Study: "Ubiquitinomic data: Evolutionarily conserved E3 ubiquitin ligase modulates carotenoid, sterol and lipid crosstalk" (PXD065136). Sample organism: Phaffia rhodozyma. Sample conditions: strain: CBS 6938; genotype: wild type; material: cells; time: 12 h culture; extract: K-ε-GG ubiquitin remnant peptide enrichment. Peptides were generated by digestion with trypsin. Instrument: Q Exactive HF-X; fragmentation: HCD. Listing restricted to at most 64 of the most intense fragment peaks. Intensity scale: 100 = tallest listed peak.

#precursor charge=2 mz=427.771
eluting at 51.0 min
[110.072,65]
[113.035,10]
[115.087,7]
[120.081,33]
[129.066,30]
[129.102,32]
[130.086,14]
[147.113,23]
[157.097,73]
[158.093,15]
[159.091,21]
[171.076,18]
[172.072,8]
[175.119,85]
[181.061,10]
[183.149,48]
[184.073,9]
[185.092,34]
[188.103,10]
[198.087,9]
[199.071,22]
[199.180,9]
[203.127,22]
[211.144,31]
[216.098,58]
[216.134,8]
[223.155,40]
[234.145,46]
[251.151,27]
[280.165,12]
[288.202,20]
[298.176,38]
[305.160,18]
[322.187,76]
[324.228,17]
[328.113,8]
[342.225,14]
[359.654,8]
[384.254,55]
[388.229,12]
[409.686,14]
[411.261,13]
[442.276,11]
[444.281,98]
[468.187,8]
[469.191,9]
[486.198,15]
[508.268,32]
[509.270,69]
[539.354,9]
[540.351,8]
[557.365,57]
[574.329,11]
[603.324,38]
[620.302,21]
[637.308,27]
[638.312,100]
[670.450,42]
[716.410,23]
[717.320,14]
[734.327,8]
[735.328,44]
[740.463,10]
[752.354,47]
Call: SPILPISK [99%]
Modified residues: none
Intensity explained: 31%
Species: Phaffia rhodozyma
Precursor neutral mass: 853.527 Da
Assigned peaks:
147.11	y1
234.15	y2
444.28	y4
557.37	y5
670.45	y6
384.25	y7(2+)
185.09	b2
298.18	b3
411.26	b4
129.10	y1-18
130.09	y1-17
216.13	y2-18
539.35	y5-18
280.17	b3-18
157.10	a2
324.23	internal PIL